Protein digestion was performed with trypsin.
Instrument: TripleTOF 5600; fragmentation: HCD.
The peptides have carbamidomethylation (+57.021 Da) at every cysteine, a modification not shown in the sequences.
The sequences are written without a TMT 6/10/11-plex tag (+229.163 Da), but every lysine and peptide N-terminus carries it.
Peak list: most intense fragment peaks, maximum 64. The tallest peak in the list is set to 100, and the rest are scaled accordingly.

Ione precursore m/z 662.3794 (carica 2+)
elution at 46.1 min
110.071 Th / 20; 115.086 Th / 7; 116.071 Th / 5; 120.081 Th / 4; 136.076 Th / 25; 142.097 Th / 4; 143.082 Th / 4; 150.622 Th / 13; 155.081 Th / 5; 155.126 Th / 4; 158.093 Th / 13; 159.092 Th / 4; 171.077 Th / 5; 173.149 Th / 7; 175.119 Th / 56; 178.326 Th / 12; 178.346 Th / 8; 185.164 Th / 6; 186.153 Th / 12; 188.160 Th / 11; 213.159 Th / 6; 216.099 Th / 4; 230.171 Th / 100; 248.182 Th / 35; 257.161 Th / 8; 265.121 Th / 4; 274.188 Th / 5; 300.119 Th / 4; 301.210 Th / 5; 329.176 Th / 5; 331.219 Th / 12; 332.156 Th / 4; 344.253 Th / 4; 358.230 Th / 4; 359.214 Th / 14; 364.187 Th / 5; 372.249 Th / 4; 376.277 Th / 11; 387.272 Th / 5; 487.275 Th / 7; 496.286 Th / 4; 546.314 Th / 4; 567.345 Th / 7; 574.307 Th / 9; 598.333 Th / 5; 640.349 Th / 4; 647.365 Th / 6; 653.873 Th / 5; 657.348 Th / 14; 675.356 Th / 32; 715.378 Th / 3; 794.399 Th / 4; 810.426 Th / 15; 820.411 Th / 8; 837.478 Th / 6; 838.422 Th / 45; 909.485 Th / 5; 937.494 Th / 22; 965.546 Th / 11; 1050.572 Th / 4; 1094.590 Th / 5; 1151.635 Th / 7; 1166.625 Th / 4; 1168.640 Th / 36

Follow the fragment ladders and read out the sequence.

The neutral mass is 1322.744 Da for the 2+ precursor at m/z 662.3794.

y series | from C-terminus | start H2O + H+ (19.018):
y1 175.119: +156.101 = R
y2 274.188: +99.069 = V
y3 387.272: +113.084 = L/I
y? 837.478: +450.206 = an unread stretch
y? 965.546: +128.068 = Q
Last y ion to MH+: 358.21 = E with the terminal +229.16

The b ladder begins at 1.007 (a proton) and is read from the N-terminus:
b1 359.214: +358.207 = E with the terminal +229.16
b2 487.275: +128.061 = Q
b3 574.307: +87.032 = S
b4 675.356: +101.049 = T
b5 838.422: +163.066 = Y
b6 937.494: +99.072 = V
b7 1050.572: +113.078 = L/I
How far from the last b ion to MH+ minus water? 255.17 = a gap (could be R + V, in either order)

For the matched peptide, EQSTYVLVR, the calculated mass is 1322.740 Da. These steps cannot tell L from I.

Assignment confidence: confident, 99%
Peak labels: 136.076 = Y immonium, 158.093 = y1-NH3, 175.119 = y1, 185.164 = int VL-CO, 213.159 = int VL, 216.099 = int QS, 230.171 = intact tag, 257.161 = y2-NH3, 265.121 = int TY, 274.188 = y2, 331.219 = a1, 359.214 = b1, 364.187 = int TYV, 387.272 = y3, 487.275 = b2, 546.314 = a3, 574.307 = b3, 653.873 = parent-NH3²⁺, 657.348 = b4-H2O, 675.356 = b4, 810.426 = a5, 820.411 = b5-H2O, 837.478 = y7, 838.422 = b5, 937.494 = b6, 965.546 = y8, 1050.572 = b7